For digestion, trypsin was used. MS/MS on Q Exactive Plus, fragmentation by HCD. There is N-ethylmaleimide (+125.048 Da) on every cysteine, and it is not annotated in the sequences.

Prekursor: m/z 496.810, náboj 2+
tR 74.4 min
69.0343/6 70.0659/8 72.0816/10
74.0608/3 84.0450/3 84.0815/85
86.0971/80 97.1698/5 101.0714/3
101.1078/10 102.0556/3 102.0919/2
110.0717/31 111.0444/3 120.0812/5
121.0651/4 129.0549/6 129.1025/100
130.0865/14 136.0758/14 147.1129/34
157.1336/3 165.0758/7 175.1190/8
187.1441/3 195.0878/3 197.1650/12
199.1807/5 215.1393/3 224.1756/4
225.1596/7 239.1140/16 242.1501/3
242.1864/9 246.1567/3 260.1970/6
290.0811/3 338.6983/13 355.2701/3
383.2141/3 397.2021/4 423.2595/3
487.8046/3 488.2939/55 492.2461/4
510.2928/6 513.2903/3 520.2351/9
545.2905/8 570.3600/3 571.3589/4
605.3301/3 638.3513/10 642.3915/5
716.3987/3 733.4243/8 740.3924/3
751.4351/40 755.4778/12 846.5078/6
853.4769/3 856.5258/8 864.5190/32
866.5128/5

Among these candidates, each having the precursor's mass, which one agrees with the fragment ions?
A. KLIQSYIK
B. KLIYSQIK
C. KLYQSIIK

(A)
Count of matched b and y ions: 12 for A, 9 for B and 7 for C.

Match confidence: 99%
What each peak is: 84.0450: Q-NH3 immonium, 84.0815: K-NH3 immonium, 86.0971: L/I immonium, 101.0714: Q immonium, 101.1078: a1, 129.1025: y1-H2O, 130.0865: y1-NH3, 136.0758: Y immonium, 147.1129: y1, 224.1756: b2-H2O, 225.1596: b2-NH3, 242.1501: int. IQ, 242.1864: b2, 260.1970: y2, 355.2701: b3, 423.2595: y3, 487.8046: parent-H2O++, 488.2939: parent-NH3++, 492.2461: int. IQSY, 510.2928: y4, 570.3600: b5, 638.3513: y5, 716.3987: b6-NH3, 733.4243: b6, 751.4351: y6, 846.5078: b7, 864.5190: y7
Another precursor seems to contribute: HTLALVPSR [z=2] - 175.1190: y1, 239.1140: b2, 571.3589: y5, 642.3915: y6, 755.4778: y7, 856.5258: y8